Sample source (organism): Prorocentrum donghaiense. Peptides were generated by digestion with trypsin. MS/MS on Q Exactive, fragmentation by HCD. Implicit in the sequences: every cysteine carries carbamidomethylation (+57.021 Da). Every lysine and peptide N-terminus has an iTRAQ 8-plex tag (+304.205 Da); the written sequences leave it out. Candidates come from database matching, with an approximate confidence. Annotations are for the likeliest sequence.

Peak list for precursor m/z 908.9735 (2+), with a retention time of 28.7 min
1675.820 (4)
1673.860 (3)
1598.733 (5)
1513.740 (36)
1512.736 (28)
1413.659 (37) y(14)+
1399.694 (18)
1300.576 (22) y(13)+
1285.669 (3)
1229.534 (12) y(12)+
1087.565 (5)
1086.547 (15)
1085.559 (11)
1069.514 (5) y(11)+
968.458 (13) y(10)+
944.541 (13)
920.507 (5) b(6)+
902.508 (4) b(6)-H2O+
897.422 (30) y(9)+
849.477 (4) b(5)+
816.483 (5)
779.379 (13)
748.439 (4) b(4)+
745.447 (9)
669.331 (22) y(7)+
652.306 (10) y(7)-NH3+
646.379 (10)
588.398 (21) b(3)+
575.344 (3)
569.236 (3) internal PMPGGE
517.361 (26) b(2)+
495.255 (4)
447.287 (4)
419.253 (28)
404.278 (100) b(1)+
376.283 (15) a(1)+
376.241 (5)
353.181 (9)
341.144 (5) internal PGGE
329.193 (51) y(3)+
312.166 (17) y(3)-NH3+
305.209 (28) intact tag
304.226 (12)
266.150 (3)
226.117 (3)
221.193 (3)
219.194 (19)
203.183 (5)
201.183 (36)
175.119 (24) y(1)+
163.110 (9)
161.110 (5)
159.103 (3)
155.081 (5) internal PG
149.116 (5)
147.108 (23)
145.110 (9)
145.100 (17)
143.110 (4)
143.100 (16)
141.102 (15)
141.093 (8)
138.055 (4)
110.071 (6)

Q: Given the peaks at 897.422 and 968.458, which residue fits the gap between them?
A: The residue matching the gap of 71.036 is alanine (A), residue mass 71.037.

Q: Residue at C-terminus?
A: The residue is arginine (R).

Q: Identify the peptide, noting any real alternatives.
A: VIACTAPMPGGEPGR, 0.99